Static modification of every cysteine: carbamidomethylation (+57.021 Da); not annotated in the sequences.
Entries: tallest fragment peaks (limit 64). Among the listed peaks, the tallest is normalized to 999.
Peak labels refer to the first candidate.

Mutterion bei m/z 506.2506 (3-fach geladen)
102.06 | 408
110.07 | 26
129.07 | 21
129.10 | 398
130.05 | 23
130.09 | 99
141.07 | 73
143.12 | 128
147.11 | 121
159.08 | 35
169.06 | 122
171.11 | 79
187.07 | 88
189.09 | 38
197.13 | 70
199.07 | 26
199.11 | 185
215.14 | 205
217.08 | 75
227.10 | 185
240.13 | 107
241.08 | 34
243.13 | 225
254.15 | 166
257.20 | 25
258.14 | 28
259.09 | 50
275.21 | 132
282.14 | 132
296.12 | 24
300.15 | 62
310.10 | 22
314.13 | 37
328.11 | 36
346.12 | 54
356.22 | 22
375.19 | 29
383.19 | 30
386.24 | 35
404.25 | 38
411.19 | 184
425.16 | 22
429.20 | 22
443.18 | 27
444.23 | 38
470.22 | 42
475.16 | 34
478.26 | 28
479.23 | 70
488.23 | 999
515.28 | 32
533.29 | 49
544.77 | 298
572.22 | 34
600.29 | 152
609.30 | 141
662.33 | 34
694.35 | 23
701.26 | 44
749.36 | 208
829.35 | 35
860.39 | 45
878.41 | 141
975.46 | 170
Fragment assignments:
102.06	a1
129.10	y1-H2O
130.09	y1-NH3
143.12	internal GL-CO
147.11	y1
159.08	a2
169.06	b2-H2O
171.11	internal GL
187.07	b2
189.09	internal ES-CO
199.07	internal ES-H2O
199.11	internal PE-CO
215.14	internal LE-CO
217.08	internal ES
227.10	internal PE
241.08	internal EE-H2O
243.13	internal LE
257.20	y2-H2O
258.14	y4-H2O++
259.09	internal EE
275.21	y2
282.14	b3-H2O
296.12	internal PES-H2O
300.15	b3
314.13	internal PES
328.11	internal ESE-H2O
346.12	internal ESE
356.22	internal LEL
375.19	y6++
386.24	y3-H2O
404.25	y3
411.19	b4-H2O
429.20	b4
443.18	internal PESE
444.23	y11+++
475.16	internal ESEE
479.23	y8-H2O++
488.23	y8++
515.28	y4-H2O
533.29	y4
544.77	y9++
572.22	internal PESEE
600.29	y10-H2O++
609.30	y10++
662.33	y5
694.35	y12++
701.26	internal PESEEE
749.36	y6
860.39	y7-H2O
878.41	y7
975.46	y8
Hits: {"EGLELPESEEEKK": 0.99}
Molecular formula: C64H105N15O27
Theoretical neutral mass: 1515.7304 Da
Precursor error: -0.3 ppm
Explained intensity: 90%
Bonds covered: 12 of 12
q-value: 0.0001
Source protein: Heat shock protein 90 (bma-hsp-90, A0A0H5S7Y7)
Position in protein: 529-541
Neutral mass: 1515.730 Da

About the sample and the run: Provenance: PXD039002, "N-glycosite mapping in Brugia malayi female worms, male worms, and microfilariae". Sample species: Brugia malayi. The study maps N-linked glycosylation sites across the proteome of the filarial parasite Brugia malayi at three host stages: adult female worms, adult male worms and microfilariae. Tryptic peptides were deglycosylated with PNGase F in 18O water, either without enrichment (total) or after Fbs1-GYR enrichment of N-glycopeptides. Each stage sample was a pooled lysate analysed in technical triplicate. Experimental condition: material: whole worms; time: adult male; treatment: PNGase F deglycosylation in 18O water; extract: total tryptic peptides (no enrichment). Peptides were generated by digestion with trypsin. MS instrument: Q Exactive.